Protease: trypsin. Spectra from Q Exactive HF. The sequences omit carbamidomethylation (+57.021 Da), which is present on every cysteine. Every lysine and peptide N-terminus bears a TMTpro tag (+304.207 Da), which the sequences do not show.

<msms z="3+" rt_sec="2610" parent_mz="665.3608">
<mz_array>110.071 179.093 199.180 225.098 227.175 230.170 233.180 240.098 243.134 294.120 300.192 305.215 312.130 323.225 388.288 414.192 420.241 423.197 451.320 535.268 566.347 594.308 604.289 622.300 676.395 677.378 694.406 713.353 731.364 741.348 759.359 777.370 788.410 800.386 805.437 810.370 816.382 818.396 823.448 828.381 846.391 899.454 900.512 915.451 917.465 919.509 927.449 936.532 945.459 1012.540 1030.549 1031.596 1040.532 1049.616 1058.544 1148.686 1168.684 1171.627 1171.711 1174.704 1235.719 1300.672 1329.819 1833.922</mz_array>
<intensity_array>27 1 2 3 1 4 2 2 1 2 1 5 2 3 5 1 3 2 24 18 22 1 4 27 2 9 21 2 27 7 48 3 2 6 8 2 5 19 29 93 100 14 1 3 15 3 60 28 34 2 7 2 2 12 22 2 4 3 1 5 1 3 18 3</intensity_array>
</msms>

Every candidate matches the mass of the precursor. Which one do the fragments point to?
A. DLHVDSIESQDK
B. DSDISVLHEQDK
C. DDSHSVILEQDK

C: DDSHSVILEQDK.

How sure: 99%
Annotated peaks: y1 (451.320), y2 (566.347), y3 (694.406), y4 (823.448), y5 (936.532), y6 (1049.616), y7 (1148.686), y8 (1235.719), b1 (420.241), b2 (535.268), b3 (622.300), b4 (759.359), b5 (846.391), b6 (945.459), b7 (1058.544), b8 (1171.627), b9 (1300.672), y3-H2O (676.395), y3-NH3 (677.378), y4-H2O (805.437), y5-NH3 (919.509), b3-H2O (604.289), b4-H2O (741.348), b5-H2O (828.381), b6-H2O (927.449), b7-H2O (1040.532), a3 (594.308), a4 (731.364), a5 (818.396), a6 (917.465), a7 (1030.549), internal IL-CO (199.180), internal SH (225.098), internal IL (227.175), internal LE (243.134), internal SHS-H2O (294.120), internal SVI (300.192), internal SHS (312.130), Imm-H (110.071), intact tag (305.215)